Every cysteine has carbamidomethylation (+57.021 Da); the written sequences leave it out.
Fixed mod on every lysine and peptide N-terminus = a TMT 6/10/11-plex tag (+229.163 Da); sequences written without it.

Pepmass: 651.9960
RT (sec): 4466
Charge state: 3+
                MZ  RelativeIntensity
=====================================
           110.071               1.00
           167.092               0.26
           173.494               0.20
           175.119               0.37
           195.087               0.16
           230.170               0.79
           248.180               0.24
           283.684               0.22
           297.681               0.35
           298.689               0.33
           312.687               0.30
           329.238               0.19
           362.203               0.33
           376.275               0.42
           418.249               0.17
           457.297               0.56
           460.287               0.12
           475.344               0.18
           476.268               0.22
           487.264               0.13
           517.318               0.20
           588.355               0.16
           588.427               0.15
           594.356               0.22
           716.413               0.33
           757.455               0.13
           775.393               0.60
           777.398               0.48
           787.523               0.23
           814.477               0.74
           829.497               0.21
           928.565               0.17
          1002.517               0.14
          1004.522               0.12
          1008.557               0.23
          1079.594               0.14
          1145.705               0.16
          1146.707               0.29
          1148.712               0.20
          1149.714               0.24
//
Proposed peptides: unidentified
Precursor neutral mass: 1952.966 Da

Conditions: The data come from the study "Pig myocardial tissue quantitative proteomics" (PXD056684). Sample organism: Sus scrofa domesticus. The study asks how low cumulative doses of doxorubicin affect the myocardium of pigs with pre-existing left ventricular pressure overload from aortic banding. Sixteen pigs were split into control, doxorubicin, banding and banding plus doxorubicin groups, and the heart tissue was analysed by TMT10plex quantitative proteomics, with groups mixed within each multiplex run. Recorded for this sample: strain: Large White; material: myocardial tissue. The proteins were cleaved with trypsin. The instrument was Orbitrap Fusion, and the fragmentation method was HCD.